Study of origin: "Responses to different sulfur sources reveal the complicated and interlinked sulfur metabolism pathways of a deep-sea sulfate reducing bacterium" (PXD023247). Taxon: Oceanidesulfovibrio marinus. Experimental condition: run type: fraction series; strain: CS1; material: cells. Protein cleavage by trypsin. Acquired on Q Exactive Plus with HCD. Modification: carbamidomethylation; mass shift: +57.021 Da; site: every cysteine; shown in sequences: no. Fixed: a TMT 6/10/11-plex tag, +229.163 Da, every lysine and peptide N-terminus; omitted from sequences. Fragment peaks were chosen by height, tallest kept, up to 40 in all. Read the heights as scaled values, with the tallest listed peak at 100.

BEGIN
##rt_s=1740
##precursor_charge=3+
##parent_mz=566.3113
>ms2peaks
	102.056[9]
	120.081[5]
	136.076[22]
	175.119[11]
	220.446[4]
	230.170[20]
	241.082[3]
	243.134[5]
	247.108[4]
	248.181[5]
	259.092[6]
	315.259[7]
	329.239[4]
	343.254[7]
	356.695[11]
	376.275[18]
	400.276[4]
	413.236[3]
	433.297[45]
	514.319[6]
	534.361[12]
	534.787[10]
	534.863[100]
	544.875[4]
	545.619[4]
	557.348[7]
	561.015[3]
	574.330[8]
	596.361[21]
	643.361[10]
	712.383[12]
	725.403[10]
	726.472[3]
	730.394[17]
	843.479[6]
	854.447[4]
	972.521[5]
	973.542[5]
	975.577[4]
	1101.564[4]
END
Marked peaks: 376.275 -> y1 +K, 433.297 -> y2 +G, 596.361 -> y3 +Y, 725.403 -> y4 +E, 854.447 -> y5 +E, 400.276 -> b2 +AV, 514.319 -> b3 +N, 643.361 -> b4 +E, 730.394 -> b5 +S, 843.479 -> b6 +L, 972.521 -> b7 +E, 1101.564 -> b8 +E, 712.383 -> b5-H2O, 241.082 -> internal EE-H2O, 243.134 -> internal LE, 259.092 -> internal EE, 102.056 -> Imm-E, 136.076 -> Imm-Y, 230.170 -> whole tag
Candidates, best first:
- AVNESLEEYGK, probability 0.99
Elemental formula: C69[13C]8H123N15[15N]2O25 | Theoretical neutral mass: 1695.9085 Da | Matched intensity: 51% | Bonds covered: 9 of 10 | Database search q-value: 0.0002 | From protein: Lon protease (lon, A0ABX6NC79) | Protein positions: 145-155 | Precursor neutral mass: 1695.912 Da